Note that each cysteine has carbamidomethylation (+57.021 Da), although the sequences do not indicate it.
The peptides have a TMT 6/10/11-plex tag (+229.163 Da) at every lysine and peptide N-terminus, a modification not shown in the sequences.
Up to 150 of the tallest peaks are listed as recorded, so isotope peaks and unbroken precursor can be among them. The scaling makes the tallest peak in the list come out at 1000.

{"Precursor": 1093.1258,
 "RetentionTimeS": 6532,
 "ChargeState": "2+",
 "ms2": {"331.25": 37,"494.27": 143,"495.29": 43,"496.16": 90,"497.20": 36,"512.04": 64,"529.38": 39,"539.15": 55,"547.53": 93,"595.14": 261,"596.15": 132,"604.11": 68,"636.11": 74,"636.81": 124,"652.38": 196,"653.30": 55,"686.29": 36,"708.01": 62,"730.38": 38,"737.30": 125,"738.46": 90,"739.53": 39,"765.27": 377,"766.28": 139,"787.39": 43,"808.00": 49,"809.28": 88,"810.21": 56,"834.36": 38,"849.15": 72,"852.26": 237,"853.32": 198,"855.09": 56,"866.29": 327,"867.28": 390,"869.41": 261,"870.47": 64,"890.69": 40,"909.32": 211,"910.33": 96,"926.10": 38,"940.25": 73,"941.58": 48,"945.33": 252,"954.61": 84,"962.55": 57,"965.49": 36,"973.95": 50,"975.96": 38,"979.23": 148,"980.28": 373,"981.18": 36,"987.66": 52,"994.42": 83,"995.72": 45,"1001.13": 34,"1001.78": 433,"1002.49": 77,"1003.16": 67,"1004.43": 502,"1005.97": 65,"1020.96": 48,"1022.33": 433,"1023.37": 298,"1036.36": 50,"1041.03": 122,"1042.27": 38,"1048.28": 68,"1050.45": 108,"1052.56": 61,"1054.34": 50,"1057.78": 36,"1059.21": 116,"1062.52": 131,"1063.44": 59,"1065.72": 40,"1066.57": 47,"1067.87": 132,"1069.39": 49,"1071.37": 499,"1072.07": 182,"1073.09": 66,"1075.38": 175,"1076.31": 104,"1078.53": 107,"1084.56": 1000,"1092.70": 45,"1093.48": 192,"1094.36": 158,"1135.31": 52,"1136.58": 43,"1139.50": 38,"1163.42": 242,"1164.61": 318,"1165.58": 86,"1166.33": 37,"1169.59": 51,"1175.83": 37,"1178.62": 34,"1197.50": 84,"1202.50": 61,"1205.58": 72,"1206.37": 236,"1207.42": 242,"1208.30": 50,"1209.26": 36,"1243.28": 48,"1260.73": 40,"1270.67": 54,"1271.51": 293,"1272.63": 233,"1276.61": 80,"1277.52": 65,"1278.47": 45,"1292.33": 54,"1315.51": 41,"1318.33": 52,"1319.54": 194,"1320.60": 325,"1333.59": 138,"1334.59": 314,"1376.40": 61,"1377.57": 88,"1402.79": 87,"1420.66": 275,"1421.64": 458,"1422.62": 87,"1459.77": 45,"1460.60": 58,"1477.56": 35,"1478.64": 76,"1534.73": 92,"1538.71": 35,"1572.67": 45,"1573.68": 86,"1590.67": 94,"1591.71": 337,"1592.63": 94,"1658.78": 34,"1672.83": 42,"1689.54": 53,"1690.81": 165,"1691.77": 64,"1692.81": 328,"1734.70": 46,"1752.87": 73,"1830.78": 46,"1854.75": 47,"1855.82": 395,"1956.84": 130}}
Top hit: TYTGLSGLALLGTIVSAYR
Assignment confidence: near certain, 99%
Mods: only the fixed ones; Formula: C97[13C]4H166N23[15N]O29; Calculated monoisotopic mass: 2184.2357 Da; Backbone bonds with an ion: 7 of 18; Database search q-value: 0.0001; Protein match: E3 ubiquitin-protein ligase AMFR (Amfr, Q9R049); Residues: 16-34
Fragment matches: y4 (496.16); y4 isotope (497.20); y5 or b3 (595.14); a5 (737.30); b5 (765.27); b5 isotope (766.28); y7 (809.28); y7 isotope (810.21); b6-H2O (834.36); b6 (852.26); y8 (866.29); b7 (909.32); b7 isotope (910.33); a8 (994.42); b8-H2O (1004.43); b8 (1022.33); b8 isotope (1023.37); b9-H2O or y10-NH3 (1075.38); y11 (1163.42); y12 (1276.61); y12 isotope (1277.52); y13-H2O (1315.51); b11 (1319.54); y13 (1333.59); y14 (1420.66); y16 or b14 (1590.67)

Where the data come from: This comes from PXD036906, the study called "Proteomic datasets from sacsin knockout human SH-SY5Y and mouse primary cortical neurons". Sample source (organism): Mus musculus. The proteins underwent trypsin digestion. Fragmentation was carried out by CID. Fragment masses are of low resolution, good to about 0.5 m/z.